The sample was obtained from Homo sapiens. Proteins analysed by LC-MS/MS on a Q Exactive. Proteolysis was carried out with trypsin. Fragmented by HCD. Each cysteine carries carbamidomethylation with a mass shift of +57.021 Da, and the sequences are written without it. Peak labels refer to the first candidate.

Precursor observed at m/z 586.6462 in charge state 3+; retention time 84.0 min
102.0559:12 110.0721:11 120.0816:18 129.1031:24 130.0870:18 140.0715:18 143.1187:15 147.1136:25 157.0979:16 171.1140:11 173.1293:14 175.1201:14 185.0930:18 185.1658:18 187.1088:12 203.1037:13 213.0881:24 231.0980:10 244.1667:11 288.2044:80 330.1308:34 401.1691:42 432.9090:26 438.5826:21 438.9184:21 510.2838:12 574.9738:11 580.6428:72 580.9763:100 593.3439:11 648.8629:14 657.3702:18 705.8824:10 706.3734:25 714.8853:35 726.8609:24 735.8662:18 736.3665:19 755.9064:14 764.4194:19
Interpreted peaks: 175.1201: y1; 288.2044: y2; 593.3439: y9^2; 657.3702: y10^2; 714.8853: y11^2; 764.4194: y12^2; 231.0980: b2; 735.8662: b12^2; 648.8629: y10-NH3^2; 705.8824: y11-H2O^2; 706.3734: y11-NH3^2; 755.9064: y12-NH3^2; 213.0881: b2-H2O; 726.8609: b12-H2O^2; 102.0559: a1; 203.1037: a2; 580.6428: p-H2O^3; 580.9763: p-NH3^3; 736.3665: b12^2 isotope
Top candidate: ETVDQVEELRRDLR (highly likely)
Elemental formula: C72H124N24O27 | Monoisotopic mass: 1756.9068 Da | Precursor error: +5.7 ppm | Intensity explained: 57% | Cleavages seen: 6 of 13 | Species: Homo sapiens | Neutral mass: 1756.917 Da | Residues whose order the peaks leave open: E1-T2, V6-D12